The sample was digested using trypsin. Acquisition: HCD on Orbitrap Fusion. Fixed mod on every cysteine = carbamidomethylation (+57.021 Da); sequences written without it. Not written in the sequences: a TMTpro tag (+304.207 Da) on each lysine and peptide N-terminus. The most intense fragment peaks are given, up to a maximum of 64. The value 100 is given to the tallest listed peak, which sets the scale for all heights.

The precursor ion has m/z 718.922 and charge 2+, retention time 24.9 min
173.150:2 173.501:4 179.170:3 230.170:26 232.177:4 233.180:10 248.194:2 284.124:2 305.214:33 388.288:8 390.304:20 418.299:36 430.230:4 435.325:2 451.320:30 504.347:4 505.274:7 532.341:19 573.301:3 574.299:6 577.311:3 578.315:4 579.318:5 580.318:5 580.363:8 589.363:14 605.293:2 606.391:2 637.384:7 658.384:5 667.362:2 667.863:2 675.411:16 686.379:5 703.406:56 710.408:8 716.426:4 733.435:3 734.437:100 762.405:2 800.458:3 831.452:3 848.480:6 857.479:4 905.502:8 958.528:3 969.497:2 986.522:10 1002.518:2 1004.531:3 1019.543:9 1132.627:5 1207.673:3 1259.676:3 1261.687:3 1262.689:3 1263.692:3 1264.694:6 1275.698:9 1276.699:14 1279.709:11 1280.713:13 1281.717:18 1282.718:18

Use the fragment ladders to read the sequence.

Since the precursor at m/z 718.922 has charge 2+, its neutral mass is 1435.829 Da.

The y ladder begins at 19.018 (water plus a proton) and is read from the C-terminus:
y1 451.320: +432.302 = K(+304.21)
y2 580.363: +129.043 = E
y3 637.384: +57.021 = G
y4 734.437: +97.053 = P
y5 848.480: +114.043 = N
y6 905.502: +57.022 = G
y7 1019.543: +114.041 = N
Whole peptide (MH+) minus the last y ion: 417.29 = L/I with the terminal +304.21

Series: b; read from: N-terminus; start: a proton (1.007):
b1 418.299: +417.292 = L/I with the terminal +304.21
b2 532.341: +114.042 = N
b3 589.363: +57.022 = G
b4 703.406: +114.043 = N
b5 800.458: +97.052 = P
b6 857.479: +57.021 = G
b7 986.522: +129.043 = E
From the final b ion to the full peptide (MH+, water subtracted): 432.30 = K(+304.21)

The match is LNGNPGEK (calculated mass 1435.828 Da). Caveat: nothing in these steps tells L from I.

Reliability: high
Annotated peaks: 284.124: internal PGE; 305.214: intact tag; 390.304: a1; 418.299: b1; 451.320: y1; 504.347: a2; 532.341: b2; 580.363: y2; 589.363: b3; 637.384: y3; 675.411: a4; 686.379: b4-17; 703.406: b4; 710.408: prec-17^2; 716.426: y4-18; 734.437: y4; 800.458: b5; 831.452: y5-17; 848.480: y5; 857.479: b6; 905.502: y6; 958.528: a7; 969.497: b7-17; 986.522: b7; 1002.518: y7-17; 1019.543: y7